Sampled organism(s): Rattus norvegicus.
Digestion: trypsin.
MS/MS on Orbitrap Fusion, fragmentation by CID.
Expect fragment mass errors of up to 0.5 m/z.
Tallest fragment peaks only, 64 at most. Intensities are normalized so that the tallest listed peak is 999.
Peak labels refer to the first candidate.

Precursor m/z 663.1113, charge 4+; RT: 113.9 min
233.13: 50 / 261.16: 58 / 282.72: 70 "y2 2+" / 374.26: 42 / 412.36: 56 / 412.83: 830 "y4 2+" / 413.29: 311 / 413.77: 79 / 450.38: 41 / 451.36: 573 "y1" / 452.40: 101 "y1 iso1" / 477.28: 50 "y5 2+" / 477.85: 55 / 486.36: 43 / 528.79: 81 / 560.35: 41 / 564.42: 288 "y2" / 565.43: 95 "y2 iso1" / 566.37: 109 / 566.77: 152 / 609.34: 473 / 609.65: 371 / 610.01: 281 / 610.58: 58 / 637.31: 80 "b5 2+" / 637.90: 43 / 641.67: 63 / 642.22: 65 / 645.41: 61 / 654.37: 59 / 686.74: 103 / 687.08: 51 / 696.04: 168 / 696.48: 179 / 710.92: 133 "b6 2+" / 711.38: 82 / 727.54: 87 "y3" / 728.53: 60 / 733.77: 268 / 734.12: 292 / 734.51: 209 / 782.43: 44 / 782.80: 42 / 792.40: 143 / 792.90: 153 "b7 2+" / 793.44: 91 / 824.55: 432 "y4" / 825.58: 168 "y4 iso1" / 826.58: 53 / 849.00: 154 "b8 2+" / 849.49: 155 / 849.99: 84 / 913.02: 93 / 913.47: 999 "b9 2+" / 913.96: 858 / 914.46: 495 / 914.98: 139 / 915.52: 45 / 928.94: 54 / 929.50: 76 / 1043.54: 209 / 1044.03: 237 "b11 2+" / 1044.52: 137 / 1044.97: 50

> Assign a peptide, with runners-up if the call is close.
(+304.21)-YEEDK(+304.21)FYLEPYLK(+304.21), probability 99%

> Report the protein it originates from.
Cytochrome b-c1 complex subunit 7 (Uqcrb, K3W4V0), residues 84 to 96; number of other genes with the same peptide: 1.